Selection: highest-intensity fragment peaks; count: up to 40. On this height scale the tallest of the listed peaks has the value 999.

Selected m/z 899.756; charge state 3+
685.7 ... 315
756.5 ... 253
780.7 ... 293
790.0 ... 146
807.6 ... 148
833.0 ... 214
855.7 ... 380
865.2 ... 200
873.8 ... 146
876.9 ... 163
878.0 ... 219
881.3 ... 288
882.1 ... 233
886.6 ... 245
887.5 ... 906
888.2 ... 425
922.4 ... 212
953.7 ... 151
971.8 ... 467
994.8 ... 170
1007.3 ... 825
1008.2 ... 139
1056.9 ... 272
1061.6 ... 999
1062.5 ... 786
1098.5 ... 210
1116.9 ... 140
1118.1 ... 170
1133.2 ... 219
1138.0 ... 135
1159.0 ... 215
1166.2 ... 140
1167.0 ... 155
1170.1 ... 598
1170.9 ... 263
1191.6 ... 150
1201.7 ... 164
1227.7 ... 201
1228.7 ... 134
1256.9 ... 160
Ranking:
* DDIELVAVNDPFISTDYMAYMFK | highly likely
Modifications: none | Explained intensity: 29% | Observed mass: 2696.246 Da
Assignments: 1007.3 is y17^2, 971.8 is y16^2, 855.7 is b8, 685.7 is b6 or y11^2, 1056.9 is y18^2, 756.5 is b7, 922.4 is y15^2, 865.2 is y14^2, 1256.9 is y10, 953.7 is y7, 807.6 is y13^2

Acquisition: This sample is of Selaginella moellendorffii origin. Sample details: run type: fraction series; material: green tissue; extract: native protein extract, size exclusion chromatography; fraction: SEC fraction 23. Protease used: trypsin. The mass spectrometer used for acquisition was Orbitrap Fusion Lumos. The fragment scans are low resolution (about ±0.5 m/z).